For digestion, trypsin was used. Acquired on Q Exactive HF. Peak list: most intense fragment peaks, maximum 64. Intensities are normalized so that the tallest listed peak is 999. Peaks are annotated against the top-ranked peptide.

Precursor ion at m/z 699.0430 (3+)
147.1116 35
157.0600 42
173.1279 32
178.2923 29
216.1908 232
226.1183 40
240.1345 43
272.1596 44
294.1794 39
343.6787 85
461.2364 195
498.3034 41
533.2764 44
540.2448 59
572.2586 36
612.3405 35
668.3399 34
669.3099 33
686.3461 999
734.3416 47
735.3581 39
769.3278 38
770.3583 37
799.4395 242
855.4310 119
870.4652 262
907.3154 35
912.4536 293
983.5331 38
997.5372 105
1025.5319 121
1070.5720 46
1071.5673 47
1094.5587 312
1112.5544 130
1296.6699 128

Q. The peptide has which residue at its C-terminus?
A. Lysine (K)

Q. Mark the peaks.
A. 147.1116 (y1+ +K) | 461.2364 (y4+ +GQE) | 686.3461 (y6+ +PQ) | 343.6787 (y6++) | 799.4395 (y7+ +L) | 870.4652 (y8+ +A) | 983.5331 (y9+ +L) | 1070.5720 (y10+ +S) | 498.3034 (b4+) | 612.3405 (b5+ +N) | 855.4310 (b7+ +QD) | 912.4536 (b8+ +G) | 1025.5319 (b9+ +L) | 1112.5544 (b10+ +S) | 1296.6699 (b12+ +LA) | 572.2586 (y5-NH3+) | 668.3399 (y6-H2O+) | 669.3099 (y6-NH3+) | 1094.5587 (b10-H2O+) | 997.5372 (a9+) | 226.1183 (internal PQ) | 272.1596 (internal SLA) | 1071.5673 (y10+ isotope)

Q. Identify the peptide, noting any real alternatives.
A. ERLVNQDGLSLALPQGQEK [firm]

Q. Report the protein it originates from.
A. Sn-glycerol-3-phosphate ABC transporter ATP-binding protein UgpC (ugpC, A0AAX1K3J9), residues 261 to 279.

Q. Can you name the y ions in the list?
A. y1, y4, y6, y7, y8, y9 and y10.

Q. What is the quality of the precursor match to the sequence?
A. A theoretical m/z of 699.0429 puts the error at +0.1 ppm.